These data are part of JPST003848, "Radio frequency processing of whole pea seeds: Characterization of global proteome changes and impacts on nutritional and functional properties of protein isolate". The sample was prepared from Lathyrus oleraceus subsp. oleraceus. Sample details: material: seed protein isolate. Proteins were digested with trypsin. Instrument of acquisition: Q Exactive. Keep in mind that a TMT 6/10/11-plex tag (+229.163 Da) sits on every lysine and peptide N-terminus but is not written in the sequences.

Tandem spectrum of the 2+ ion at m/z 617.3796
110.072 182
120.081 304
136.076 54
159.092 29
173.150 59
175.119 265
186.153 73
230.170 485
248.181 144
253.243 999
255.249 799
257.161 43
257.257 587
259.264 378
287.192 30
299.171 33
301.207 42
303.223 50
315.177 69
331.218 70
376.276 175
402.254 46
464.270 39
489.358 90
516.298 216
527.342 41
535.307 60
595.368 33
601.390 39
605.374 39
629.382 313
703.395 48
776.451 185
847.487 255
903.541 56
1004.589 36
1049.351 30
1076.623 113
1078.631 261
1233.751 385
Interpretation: TANLFALVR
Assignment confidence: very high
Lower-ranked matches: none
Molecular formula: C54[13C]4H97N14[15N]O14; Theoretical neutral mass: 1232.7444 Da; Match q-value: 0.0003; Organism: Pisum sativum; Observed mass: 1232.745 Da; Order not shown by the fragments: L7-V8
Fragment annotation:
ion	m/z
y1	175.119
y5	605.374
y8	903.541
b1	331.218
b2	402.254
b3	516.298
b4	629.382
b5	776.451
b6	847.487
y2-NH3	257.161
a1	303.223
a4	601.390
parent	1233.751
int. ANL	299.171
immonium F	120.081
cleaved tag	230.170